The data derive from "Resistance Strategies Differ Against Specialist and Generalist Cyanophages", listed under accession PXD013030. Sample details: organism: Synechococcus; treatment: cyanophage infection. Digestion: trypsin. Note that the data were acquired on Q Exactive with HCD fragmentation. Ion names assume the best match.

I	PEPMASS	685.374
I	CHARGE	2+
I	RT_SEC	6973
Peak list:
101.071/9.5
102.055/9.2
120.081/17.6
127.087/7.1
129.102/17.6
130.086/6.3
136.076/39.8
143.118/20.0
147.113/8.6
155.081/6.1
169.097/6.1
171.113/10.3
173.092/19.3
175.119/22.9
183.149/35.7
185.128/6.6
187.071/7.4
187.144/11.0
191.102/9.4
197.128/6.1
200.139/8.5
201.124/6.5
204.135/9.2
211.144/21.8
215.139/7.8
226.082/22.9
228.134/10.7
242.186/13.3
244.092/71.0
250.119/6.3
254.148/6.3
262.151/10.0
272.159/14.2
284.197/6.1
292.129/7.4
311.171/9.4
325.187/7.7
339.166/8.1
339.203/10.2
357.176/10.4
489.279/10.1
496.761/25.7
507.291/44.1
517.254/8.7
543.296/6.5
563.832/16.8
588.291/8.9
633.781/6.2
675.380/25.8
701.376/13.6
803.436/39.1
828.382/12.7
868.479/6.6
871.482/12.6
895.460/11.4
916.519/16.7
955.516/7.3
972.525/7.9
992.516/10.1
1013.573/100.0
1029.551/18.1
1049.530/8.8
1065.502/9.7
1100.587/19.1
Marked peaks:
101.071 → Imm-Q
102.055 → a(1)
175.119 → y(1)
183.149 → int. LP-CO
200.139 → int. NL-CO
211.144 → int. LP
226.082 → b(2)-H2O
228.134 → int. NL
244.092 → b(2)
262.151 → y(2)
325.187 → int. NLP
339.166 → b(3)-H2O
339.203 → int. PIQ
357.176 → b(3)
489.279 → y(4)
507.291 → y(9)^2
563.832 → y(10)^2
675.380 → y(6)
803.436 → y(7)
916.519 → y(8)
1013.573 → y(9)
Candidate peptides:
  ENLPIQSVQVSR | secure, 99%
Monoisotopic mass: 1368.7361 Da; Explained intensity: 52%; Cleavages seen: 8 of 11; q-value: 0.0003; Neutral mass: 1368.733 Da; Residues the ladder does not order: E1-N2, S7-V8, Q9-V10